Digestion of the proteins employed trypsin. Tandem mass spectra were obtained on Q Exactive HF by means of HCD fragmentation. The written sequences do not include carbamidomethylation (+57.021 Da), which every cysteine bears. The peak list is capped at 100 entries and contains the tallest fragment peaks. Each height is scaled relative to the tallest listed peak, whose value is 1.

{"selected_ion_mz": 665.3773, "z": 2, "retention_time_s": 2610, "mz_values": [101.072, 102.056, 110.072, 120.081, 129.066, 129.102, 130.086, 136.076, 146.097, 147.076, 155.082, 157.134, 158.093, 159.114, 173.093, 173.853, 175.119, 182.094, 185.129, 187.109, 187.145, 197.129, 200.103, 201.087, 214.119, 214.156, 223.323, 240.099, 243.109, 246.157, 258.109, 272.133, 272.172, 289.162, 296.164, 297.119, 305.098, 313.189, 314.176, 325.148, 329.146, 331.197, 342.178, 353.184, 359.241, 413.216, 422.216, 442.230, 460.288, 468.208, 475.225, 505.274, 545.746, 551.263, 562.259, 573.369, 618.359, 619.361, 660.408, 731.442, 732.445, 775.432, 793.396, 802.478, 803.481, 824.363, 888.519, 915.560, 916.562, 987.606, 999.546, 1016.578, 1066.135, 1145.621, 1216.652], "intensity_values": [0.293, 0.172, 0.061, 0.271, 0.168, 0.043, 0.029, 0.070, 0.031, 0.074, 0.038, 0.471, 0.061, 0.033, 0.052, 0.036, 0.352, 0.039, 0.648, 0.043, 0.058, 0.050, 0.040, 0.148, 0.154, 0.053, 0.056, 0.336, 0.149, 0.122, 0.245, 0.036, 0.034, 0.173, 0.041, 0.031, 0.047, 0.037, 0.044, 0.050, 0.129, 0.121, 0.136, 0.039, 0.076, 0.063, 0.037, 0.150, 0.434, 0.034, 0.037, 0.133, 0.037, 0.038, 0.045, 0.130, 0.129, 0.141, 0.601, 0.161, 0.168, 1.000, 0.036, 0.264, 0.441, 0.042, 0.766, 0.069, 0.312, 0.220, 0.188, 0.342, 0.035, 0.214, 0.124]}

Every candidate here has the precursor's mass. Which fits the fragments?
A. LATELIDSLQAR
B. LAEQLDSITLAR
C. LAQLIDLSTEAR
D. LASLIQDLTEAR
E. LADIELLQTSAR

B
The b and y ions that match come to 5 for A, 14 for B, 6 for C, 5 for D and 5 for E.

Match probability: 99%
Fragment ions: y1 = 175.12; y2 = 246.16; y3 = 359.24; y4 = 460.29; y5 = 573.37; y6 = 660.41; y7 = 775.43; y8 = 888.52; y9 = 1016.58; y10 = 1145.62; y11 = 1216.65; b2 = 185.13; b3 = 314.18; b4 = 442.23; y1-NH3 = 158.09; y9-NH3 = 999.55; b3-H2O = 296.16; a2 = 157.13; internal AE-CO = 173.09; internal AE = 201.09; internal EQ-H2O = 240.10; internal EQ = 258.11; internal AEQ = 329.15; immonium Q = 101.07; immonium E = 102.06
Probably co-isolated: VNQAIALLTTGAR (2+, m/z 664.39): b2 = 214.12; b3 = 342.18; b4 = 413.22; y5 = 505.27; y6 = 618.36; y7 = 731.44; y8 = 802.48; y9 = 915.56